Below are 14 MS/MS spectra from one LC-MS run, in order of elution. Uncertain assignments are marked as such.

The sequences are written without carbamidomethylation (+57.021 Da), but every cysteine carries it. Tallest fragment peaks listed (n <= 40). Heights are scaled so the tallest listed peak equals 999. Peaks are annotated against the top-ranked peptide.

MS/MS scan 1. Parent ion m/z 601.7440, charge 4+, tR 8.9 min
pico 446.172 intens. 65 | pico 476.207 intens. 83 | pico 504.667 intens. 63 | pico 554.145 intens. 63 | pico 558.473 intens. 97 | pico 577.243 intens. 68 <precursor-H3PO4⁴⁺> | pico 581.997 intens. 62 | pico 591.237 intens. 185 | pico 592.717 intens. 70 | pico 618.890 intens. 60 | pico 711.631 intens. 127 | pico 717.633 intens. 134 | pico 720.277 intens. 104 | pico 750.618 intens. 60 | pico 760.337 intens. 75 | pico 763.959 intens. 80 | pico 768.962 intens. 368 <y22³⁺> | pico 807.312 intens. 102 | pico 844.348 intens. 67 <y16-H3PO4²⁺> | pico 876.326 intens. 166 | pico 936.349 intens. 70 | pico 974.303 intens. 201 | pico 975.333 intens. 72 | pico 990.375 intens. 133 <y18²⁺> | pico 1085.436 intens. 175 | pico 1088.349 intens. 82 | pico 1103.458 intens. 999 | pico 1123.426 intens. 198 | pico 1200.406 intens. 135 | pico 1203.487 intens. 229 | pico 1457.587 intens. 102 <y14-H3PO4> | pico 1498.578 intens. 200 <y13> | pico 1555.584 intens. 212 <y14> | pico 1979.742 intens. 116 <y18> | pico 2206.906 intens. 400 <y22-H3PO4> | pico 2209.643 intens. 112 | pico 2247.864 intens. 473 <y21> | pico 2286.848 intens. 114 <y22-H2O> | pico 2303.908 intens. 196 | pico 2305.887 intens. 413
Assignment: VGPGNHGTEGSGGERHSDTDS[Phospho]DR, probability 0.40; or VGPGNHGTEGS[Phospho]GGERHSDTDSDR, probability 0.15; or VGPGNHGTEGSGGERHS[Phospho]DTDSDR, probability 0.10; or VGPGNHGTEGSGGERHSDT[Phospho]DSDR, probability 0.10
Same sequence; the site is what is uncertain.

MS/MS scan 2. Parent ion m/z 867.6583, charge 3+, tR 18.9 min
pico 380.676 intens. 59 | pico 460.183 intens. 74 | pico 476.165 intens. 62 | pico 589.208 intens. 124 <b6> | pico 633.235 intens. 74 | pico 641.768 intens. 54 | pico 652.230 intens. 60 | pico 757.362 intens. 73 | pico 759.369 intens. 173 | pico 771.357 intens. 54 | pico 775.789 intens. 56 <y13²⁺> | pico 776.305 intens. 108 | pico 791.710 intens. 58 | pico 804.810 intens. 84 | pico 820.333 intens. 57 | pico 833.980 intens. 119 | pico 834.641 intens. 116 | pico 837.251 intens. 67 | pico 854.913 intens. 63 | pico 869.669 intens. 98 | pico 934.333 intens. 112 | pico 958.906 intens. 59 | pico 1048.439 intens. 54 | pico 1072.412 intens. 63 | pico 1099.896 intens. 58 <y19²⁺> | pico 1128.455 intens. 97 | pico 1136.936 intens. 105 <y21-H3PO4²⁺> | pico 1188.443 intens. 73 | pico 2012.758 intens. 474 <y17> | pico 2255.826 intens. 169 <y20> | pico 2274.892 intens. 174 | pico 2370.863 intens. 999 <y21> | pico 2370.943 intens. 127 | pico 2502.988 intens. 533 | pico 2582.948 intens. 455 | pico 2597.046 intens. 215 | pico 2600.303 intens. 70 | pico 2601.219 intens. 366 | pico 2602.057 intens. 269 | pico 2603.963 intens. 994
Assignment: TEDGGEFEEGASENNAKES[Phospho]S[Phospho]PEK, probability 0.30; or TEDGGEFEEGAS[Phospho]ENNAKESS[Phospho]PEK, probability 0.25; or TEDGGEFEEGAS[Phospho]ENNAKES[Phospho]SPEK, probability 0.05
Same sequence; the site is what is uncertain.

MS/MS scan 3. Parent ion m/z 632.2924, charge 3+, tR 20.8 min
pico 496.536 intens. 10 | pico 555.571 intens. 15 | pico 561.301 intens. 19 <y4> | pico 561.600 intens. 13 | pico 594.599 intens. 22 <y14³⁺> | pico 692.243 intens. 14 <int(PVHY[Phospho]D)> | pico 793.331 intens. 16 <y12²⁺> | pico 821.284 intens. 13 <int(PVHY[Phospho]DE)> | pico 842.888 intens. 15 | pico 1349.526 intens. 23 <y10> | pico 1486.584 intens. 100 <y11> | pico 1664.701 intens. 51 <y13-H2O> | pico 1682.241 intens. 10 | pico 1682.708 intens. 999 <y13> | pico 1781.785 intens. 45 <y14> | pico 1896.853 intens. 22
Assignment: LVPVHY[Phospho]DETEAEREK, probability 0.85
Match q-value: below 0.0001

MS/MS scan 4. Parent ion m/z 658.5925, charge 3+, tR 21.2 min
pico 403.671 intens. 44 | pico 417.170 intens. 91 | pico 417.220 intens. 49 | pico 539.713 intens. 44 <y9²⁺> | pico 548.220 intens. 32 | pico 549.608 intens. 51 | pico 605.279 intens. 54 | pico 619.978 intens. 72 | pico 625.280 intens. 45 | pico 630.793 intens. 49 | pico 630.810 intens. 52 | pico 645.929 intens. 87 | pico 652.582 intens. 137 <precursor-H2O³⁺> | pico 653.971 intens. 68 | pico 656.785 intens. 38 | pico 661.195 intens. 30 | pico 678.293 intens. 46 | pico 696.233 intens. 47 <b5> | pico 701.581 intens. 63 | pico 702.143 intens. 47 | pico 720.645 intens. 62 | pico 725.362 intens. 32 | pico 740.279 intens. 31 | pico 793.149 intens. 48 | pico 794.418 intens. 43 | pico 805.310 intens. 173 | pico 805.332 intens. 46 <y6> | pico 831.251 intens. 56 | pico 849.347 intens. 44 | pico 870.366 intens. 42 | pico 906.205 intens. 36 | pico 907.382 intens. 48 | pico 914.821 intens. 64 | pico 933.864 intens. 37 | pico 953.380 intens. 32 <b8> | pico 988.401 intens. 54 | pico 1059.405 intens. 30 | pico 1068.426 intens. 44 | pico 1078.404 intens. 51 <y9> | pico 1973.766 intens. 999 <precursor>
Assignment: SLY[Phospho]HDISGDTSGDY[Phospho]RK, probability 0.75; or S[Phospho]LYHDISGDTSGDY[Phospho]RK, probability 0.10
Same sequence; the site is what is uncertain.

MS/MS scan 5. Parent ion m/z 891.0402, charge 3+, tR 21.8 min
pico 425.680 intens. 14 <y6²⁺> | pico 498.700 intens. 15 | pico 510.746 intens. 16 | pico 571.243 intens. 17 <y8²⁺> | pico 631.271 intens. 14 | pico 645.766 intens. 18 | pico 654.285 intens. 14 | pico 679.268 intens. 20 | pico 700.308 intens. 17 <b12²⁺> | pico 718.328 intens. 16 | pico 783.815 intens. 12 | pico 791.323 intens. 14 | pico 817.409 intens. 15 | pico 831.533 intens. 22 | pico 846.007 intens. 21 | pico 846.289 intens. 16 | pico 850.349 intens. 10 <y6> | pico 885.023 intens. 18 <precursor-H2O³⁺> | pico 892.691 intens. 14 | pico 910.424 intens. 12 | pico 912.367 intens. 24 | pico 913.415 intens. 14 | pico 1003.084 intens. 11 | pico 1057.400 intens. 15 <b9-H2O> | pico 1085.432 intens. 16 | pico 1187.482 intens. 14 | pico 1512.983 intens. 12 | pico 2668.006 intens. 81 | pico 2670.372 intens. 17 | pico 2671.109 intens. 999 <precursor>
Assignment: YRTTS[Phospho]SANNPNLMYQDECDRR, probability 0.15; or YRTTSS[Phospho]ANNPNLMYQDECDRR, probability 0.15; or Y[Phospho]RTTSSANNPNLMYQDECDRR, probability 0.15; or YRT[Phospho]TSSANNPNLMYQDECDRR, probability 0.10
Same sequence; the site is what is uncertain.

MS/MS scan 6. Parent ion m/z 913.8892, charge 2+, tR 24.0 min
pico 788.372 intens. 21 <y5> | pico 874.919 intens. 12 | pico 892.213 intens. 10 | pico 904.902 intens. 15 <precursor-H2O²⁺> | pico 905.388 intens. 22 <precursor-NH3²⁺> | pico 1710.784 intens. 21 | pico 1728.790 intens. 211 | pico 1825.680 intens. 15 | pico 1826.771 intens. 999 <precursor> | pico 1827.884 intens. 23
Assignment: RVSIS[Phospho]EGDDKIEY[Phospho]R, probability 0.30; or RVS[Phospho]ISEGDDKIEY[Phospho]R, probability 0.30
Same sequence; the site is what is uncertain.

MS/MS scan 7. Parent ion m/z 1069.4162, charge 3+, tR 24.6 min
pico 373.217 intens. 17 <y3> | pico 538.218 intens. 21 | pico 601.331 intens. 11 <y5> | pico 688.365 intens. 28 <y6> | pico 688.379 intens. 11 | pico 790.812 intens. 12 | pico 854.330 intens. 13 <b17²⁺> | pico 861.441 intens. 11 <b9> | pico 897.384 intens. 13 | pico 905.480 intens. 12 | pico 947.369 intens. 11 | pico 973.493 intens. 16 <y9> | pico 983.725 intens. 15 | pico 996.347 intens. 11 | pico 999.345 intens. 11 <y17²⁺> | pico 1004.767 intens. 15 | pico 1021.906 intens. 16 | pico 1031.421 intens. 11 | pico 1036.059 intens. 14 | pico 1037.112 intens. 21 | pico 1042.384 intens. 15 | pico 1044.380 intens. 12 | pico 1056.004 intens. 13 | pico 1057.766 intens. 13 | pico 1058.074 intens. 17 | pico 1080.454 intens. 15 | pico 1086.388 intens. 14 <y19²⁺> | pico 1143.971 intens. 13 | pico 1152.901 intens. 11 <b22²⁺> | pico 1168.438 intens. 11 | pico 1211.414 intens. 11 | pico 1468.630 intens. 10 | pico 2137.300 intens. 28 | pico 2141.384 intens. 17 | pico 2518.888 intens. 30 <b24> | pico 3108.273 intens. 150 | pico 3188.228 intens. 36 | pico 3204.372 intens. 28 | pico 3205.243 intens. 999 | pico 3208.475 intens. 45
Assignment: KVTSPSSSSSSSSS[Phospho]DSES[Phospho]DDEADVSEVTPR, probability 0.20; or KVTSPSSSSSSSSSDS[Phospho]ES[Phospho]DDEADVSEVTPR, probability 0.15; or KVTSPSSSSSSSS[Phospho]SDSES[Phospho]DDEADVSEVTPR, probability 0.05; or KVTSPSSSSSSS[Phospho]SSDSES[Phospho]DDEADVSEVTPR, probability 0.05
Same sequence; the site is what is uncertain.

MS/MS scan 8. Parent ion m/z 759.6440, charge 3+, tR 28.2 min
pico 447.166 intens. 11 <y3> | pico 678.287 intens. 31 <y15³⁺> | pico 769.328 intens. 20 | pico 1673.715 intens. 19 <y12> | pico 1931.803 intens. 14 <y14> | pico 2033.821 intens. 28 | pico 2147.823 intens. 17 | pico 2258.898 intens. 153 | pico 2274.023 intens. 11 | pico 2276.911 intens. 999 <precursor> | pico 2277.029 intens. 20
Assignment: EDTEEHHLRDYFEEY[Phospho]GK, probability 0.50; or EDTEEHHLRDY[Phospho]FEEYGK, probability 0.05
Same sequence; the site is what is uncertain.

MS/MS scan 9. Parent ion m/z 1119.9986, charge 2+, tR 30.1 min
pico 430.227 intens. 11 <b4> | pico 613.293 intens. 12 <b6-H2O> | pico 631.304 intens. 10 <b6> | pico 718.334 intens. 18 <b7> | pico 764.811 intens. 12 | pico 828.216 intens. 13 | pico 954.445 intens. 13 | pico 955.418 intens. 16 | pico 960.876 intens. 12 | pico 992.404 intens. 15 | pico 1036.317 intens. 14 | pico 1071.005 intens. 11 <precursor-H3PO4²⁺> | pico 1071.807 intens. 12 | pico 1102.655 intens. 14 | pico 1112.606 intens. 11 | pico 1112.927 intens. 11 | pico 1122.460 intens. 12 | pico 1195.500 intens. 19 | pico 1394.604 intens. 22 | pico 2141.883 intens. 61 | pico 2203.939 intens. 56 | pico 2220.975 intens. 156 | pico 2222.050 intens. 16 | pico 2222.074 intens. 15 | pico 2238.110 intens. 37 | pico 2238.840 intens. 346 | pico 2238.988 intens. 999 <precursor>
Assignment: QTTVSNSQQAYQEAFEIS[Phospho]K, probability 0.35; or QTTVSNSQQAY[Phospho]QEAFEISK, probability 0.20
Same sequence; the site is what is uncertain.

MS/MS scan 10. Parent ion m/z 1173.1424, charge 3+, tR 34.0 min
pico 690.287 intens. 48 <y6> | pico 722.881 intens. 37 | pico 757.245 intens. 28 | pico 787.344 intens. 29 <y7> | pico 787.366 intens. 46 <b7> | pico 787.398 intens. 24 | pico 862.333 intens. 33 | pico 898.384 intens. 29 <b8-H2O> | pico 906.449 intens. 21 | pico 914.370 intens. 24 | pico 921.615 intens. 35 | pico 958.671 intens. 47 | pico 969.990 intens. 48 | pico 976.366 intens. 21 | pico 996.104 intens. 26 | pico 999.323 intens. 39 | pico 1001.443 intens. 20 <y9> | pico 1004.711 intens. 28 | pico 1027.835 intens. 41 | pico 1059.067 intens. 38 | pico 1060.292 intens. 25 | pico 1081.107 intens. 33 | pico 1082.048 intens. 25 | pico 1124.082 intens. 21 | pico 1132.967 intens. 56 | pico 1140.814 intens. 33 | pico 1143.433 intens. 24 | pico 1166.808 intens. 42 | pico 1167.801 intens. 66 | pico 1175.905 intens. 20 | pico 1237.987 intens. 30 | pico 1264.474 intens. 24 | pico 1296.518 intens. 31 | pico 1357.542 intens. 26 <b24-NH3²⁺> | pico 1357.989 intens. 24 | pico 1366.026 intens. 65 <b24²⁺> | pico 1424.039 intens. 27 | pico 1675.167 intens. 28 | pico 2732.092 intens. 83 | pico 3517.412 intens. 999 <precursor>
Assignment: AVSDWIDEQEKGSSEQAES[Phospho]DNMDVPPEDDSK, probability 0.30; or AVSDWIDEQEKGS[Phospho]SEQAESDNMDVPPEDDSK, probability 0.10; or AVSDWIDEQEKGSS[Phospho]EQAESDNMDVPPEDDSK, probability 0.10; or AVS[Phospho]DWIDEQEKGSSEQAESDNMDVPPEDDSK, probability 0.05
Same sequence; the site is what is uncertain.

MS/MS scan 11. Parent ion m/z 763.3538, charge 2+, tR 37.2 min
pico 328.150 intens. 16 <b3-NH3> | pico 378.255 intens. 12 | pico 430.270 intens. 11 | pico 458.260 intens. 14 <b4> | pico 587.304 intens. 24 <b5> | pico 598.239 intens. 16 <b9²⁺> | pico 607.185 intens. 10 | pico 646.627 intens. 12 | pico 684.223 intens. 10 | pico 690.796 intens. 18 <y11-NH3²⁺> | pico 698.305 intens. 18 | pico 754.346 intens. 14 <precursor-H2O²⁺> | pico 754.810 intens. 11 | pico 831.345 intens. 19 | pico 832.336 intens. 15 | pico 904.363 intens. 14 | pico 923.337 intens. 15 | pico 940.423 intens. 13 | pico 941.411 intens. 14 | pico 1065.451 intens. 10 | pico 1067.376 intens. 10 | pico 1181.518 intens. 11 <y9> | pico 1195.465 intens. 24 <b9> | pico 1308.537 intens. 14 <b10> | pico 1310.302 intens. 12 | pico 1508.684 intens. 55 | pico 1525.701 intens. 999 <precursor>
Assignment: KSEIEY[Phospho]YAMLAK, probability 0.55; or KSEIEYY[Phospho]AMLAK, probability 0.35
Same sequence; the site is what is uncertain.

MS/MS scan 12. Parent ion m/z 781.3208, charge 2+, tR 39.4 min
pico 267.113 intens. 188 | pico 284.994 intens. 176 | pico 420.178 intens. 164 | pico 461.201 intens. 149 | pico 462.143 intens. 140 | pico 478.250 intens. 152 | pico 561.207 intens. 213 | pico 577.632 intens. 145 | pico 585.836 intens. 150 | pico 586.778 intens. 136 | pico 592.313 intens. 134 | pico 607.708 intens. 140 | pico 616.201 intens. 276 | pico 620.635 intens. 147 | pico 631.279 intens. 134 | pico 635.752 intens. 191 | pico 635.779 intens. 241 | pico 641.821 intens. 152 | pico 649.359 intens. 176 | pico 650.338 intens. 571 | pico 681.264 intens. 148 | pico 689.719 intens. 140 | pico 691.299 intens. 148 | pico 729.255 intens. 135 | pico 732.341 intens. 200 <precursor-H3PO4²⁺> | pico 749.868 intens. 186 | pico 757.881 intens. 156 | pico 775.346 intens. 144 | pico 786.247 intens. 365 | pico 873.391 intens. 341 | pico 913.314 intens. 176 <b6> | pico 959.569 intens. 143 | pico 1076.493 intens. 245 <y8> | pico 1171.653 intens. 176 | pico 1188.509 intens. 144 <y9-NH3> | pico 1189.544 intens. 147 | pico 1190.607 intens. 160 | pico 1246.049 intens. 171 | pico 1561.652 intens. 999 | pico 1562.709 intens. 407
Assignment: LY[Phospho]EAY[Phospho]LPETFR, probability 0.55

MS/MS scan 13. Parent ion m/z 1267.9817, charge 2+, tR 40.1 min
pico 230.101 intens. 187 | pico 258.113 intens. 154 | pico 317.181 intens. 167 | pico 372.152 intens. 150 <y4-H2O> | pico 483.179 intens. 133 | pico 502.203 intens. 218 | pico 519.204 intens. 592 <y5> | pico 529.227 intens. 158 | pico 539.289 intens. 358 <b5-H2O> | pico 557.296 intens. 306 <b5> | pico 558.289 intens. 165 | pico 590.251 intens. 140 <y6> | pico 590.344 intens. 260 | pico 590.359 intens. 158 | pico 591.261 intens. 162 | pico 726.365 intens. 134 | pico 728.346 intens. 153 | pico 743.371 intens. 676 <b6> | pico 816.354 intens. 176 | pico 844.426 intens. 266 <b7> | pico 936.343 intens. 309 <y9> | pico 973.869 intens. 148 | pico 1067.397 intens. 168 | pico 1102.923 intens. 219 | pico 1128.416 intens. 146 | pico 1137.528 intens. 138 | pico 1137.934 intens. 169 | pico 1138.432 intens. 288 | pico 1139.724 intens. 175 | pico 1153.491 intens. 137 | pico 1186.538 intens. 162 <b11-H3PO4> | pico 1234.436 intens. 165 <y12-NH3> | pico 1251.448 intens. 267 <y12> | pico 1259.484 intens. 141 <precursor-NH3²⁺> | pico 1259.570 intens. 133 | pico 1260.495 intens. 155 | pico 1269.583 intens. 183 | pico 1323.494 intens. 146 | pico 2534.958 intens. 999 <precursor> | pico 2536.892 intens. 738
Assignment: DNLTLWTS[Phospho]DSAGEECDAAEGAEN, probability 0.55; or DNLTLWTSDS[Phospho]AGEECDAAEGAEN, probability 0.30
Same sequence; the site is what is uncertain.

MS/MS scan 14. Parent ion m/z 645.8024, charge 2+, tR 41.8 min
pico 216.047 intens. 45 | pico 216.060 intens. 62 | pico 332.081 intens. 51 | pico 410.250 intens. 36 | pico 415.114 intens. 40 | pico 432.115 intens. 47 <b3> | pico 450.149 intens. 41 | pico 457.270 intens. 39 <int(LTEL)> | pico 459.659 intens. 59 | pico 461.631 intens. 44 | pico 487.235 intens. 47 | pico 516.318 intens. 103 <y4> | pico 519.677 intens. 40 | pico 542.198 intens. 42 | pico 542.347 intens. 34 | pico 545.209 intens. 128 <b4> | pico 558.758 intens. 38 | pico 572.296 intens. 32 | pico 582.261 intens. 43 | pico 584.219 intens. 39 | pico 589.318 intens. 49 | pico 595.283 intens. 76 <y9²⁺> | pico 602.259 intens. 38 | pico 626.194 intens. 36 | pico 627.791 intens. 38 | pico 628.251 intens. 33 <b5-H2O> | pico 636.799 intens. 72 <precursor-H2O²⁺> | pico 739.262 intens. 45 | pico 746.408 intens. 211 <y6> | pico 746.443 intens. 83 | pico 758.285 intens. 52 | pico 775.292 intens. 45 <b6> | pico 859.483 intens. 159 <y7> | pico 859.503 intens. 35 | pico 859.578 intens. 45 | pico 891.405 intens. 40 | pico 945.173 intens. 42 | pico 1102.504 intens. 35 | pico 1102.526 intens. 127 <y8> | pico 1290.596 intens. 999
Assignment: TSY[Phospho]LTELIDR, probability 0.99
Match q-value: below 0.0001

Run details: Sample source (organism): Homo sapiens. Sample conditions: strain: HEK293T; material: cell lysate; extract: TiO2 phosphopeptide enrichment. Enzyme: trypsin.